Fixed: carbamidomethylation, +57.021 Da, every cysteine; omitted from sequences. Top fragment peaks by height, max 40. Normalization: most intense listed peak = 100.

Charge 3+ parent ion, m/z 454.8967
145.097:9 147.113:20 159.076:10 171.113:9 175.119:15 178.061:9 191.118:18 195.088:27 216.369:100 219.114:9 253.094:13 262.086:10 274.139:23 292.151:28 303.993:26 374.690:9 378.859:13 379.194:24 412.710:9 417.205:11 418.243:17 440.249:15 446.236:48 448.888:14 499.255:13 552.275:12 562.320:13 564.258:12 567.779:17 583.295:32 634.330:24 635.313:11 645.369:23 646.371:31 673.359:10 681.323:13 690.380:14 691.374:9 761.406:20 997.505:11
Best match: LDHDSLVHSSPR
Reliability: 99%
Theoretical neutral mass: 1361.6688 Da | Mass error: -0.4 ppm | Explained intensity: 26% | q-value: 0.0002 | From protein: Prostaglandin F2 receptor negative regulator (PTGFRN, F1MT41) | Residues: 334-345 | Organism: Bos taurus | Precursor neutral mass: 1361.668 Da | Residues the ladder does not order: D4-L6, S9-P11
What each peak is: 175.119 y1+, 446.236 y4+, 583.295 y5+, 292.151 y5++, 997.505 y9+, 499.255 y9++, 378.859 y10+++, 417.205 y11+++, 681.323 b6+, 448.888 precursor-H2O+++

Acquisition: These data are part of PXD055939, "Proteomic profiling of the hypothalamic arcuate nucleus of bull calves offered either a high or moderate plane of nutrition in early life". The sample was obtained from Bos taurus. The sample: material: hypothalamic arcuate nucleus. Digested with trypsin. Spectra were acquired by HCD fragmentation; the instrument was Q Exactive HF.